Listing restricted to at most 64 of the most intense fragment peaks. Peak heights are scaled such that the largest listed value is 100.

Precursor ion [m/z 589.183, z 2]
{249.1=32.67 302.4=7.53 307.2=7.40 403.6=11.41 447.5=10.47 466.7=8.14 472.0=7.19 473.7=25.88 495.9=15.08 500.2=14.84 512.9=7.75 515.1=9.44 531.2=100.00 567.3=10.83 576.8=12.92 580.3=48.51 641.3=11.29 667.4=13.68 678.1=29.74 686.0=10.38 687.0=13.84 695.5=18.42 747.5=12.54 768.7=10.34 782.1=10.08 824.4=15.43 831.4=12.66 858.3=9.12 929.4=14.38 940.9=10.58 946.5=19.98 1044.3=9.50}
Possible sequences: {"AALEDS[+79.9663]DM[+15.9949]DD": "very strong, 99%"}
Monoisotopic mass: 1176.3530 Da
Intensity explained: 31%
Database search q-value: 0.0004
Precursor neutral mass: 1176.351 Da
Order taken from the database: A1-D5, S6-D7
Explained peaks: [(249.1, "y2"), (678.1, "y5"), (500.2, "b5"), (782.1, "b7"), (929.4, "b8"), (1044.3, "b9"), (831.4, "b8-H3PO4"), (580.3, "p-H2O++")]

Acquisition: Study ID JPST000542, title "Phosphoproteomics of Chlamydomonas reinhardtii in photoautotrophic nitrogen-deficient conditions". Sample details: organism: Chlamydomonas reinhardtii; material: cells; genotype: tar1-1 mutant; medium: photoautotrophic, nitrogen-deficient, air with 5% CO2. Enzyme used for proteolysis: trypsin. For these measurements the instrument was LTQ Orbitrap. The fragment scans are low resolution (about ±0.5 m/z).